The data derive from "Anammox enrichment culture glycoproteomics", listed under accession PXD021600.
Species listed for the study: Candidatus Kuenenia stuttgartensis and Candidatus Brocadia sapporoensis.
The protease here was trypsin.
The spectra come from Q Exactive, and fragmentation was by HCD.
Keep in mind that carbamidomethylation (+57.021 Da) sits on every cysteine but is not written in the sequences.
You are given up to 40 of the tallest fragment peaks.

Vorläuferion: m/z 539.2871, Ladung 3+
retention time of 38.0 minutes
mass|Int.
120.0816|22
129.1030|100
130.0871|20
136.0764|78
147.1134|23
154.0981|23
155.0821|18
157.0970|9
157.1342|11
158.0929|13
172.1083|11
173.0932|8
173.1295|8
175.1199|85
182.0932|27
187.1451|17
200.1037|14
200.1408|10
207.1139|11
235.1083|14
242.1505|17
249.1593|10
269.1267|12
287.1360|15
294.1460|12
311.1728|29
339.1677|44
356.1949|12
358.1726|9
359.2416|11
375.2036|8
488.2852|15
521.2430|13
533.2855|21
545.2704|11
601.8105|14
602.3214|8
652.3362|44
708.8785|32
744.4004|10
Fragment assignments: 175.1199 y1 | 652.3362 y11(2+) | 708.8785 y12(2+) | 182.0932 b2-H2O | 533.2855 precursor-H2O(3+) | 488.2852 y4 | 200.1037 b2 | 601.8105 y10(2+) | 158.0929 y1-NH3 | 545.2704 y9(2+) | 172.1083 a2 | 359.2416 y3 | 744.4004 y13(2+)
Sequences that fit:
1) QAITIRDQSDEIAR, firm, 99%
Theoretical neutral mass: 1614.8325 Da
Mass error: +4.3 ppm
Matched intensity: 35%
Bonds covered: 8 of 13
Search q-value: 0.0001
Observed mass: 1614.839 Da
Residues the ladder does not order: R6-D10, I12-A13